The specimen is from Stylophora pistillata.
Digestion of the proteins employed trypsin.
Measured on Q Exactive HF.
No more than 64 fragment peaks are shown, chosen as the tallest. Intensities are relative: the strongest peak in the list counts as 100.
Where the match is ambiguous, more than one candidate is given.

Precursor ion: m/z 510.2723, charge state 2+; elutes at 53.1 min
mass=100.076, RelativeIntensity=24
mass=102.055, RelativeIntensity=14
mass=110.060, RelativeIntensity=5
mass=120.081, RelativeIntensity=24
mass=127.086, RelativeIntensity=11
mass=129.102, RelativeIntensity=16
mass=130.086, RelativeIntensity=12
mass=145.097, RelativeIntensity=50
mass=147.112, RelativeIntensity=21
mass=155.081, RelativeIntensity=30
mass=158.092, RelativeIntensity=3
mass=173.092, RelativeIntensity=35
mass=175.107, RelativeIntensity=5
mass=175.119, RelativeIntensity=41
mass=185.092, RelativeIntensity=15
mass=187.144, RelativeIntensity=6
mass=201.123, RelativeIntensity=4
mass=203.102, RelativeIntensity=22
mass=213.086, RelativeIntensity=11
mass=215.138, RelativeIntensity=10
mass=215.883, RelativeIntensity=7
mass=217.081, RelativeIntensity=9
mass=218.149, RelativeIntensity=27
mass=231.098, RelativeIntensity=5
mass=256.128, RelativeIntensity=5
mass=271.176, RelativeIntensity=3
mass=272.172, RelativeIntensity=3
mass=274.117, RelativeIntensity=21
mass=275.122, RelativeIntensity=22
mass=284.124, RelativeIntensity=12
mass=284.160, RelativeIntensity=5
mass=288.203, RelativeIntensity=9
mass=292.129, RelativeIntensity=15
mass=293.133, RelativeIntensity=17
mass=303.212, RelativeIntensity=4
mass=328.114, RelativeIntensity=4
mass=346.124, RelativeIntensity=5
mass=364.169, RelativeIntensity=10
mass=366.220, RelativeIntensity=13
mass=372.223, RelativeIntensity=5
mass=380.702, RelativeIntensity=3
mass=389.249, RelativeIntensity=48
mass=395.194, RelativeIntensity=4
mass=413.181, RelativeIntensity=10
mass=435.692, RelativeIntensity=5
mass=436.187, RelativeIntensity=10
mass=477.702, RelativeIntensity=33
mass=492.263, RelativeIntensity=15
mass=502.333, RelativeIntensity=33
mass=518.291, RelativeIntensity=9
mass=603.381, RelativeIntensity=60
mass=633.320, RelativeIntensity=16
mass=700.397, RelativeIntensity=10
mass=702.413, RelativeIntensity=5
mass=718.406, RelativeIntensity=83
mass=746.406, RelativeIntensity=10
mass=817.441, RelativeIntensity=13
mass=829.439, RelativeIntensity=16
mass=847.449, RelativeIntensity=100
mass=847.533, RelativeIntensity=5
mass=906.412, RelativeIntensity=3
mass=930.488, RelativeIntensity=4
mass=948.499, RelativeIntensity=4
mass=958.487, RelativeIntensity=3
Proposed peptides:
- ATEDTITLR - firm, 99%
PTMs: none
Precursor mass error: +0.5 ppm
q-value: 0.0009
Order not shown by the fragments: none
Annotated peaks:
847.45  y7+
718.41  y6+
603.38  y5+
145.10  a2+
389.25  y3+
175.12  y1+
173.09  b2+
502.33  y4+
155.08  b2-H2O+
203.10  internal-TE-CO
829.44  y7-H2O+
102.06  immonium E
284.12  b3-H2O+
213.09  internal-TE-H2O
700.40  y6-H2O+
215.14  internal-TI
288.20  y2+
217.08  internal-DT
187.14  internal-TI-CO
372.22  y3-NH3+
231.10  internal-TE
346.12  internal-TED
948.50  y8+
930.49  y8-H2O+
328.11  internal-TED-H2O
271.18  y2-NH3+
158.09  y1-NH3+